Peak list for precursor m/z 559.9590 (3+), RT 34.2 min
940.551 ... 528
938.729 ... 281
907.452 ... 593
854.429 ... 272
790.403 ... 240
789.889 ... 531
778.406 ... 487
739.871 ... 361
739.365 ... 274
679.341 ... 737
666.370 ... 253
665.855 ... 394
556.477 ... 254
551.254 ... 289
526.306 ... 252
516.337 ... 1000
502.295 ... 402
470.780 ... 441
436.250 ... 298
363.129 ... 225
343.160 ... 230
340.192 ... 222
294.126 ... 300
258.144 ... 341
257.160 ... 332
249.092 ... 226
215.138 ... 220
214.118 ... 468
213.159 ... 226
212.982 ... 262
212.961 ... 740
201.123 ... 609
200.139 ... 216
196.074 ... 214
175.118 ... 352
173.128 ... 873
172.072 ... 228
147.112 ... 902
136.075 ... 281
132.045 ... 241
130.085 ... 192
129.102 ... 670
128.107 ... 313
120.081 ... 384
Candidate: VTM(ox)NFEPNKVNIQK, 90%
Molecular formula: C73H120N20O23S
Monoisotopic mass: 1676.8556 Da
Error: -0.3 ppm
Explained intensity: 43%
Protein: Integrin alpha-1 (ITGA1, F1MMN6)
Organism: Bos taurus
Observed mass: 1676.855 Da
Order not shown by the fragments: N4-E6, P7-V10, N11-Q13
Peak annotations:
940.551 ... 528 "y8"
938.729 ... 281 "unassigned"
907.452 ... 593 "unassigned"
854.429 ... 272 "unassigned"
790.403 ... 240 "unassigned"
789.889 ... 531 "y13^2+"
778.406 ... 487 "unassigned"
739.871 ... 361 "y12^2+ isotope"
739.365 ... 274 "y12^2+"
679.341 ... 737 "unassigned"
666.370 ... 253 "unassigned"
665.855 ... 394 "y11^2+"
556.477 ... 254 "unassigned"
551.254 ... 289 "unassigned"
526.306 ... 252 "unassigned"
516.337 ... 1000 "unassigned"
502.295 ... 402 "y4"
470.780 ... 441 "y8^2+"
436.250 ... 298 "unassigned"
363.129 ... 225 "int(TM(ox)N)"
343.160 ... 230 "unassigned"
340.192 ... 222 "unassigned"
294.126 ... 300 "unassigned"
258.144 ... 341 "y2-NH3"
257.160 ... 332 "y2-H2O"
249.092 ... 226 "unassigned"
215.138 ... 220 "unassigned"
214.118 ... 468 "unassigned"
213.159 ... 226 "unassigned"
212.982 ... 262 "unassigned"
212.961 ... 740 "unassigned"
201.123 ... 609 "b2"
200.139 ... 216 "unassigned"
196.074 ... 214 "unassigned"
175.118 ... 352 "unassigned"
173.128 ... 873 "a2"
172.072 ... 228 "unassigned"
147.112 ... 902 "y1"
136.075 ... 281 "unassigned"
132.045 ... 241 "unassigned"
130.085 ... 192 "y1-NH3"
129.102 ... 670 "y1-H2O"
128.107 ... 313 "unassigned"
120.081 ... 384 "immonium F"

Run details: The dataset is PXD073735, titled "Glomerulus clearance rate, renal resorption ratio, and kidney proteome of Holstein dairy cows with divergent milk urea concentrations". Taxon: Bos taurus. Experimental condition: strain: German Holstein; material: kidney cortex and medulla; medium: total mixed ration, 15% crude protein. Proteins were cut into peptides with trypsin. What were the spectra measured on? Q Exactive HF.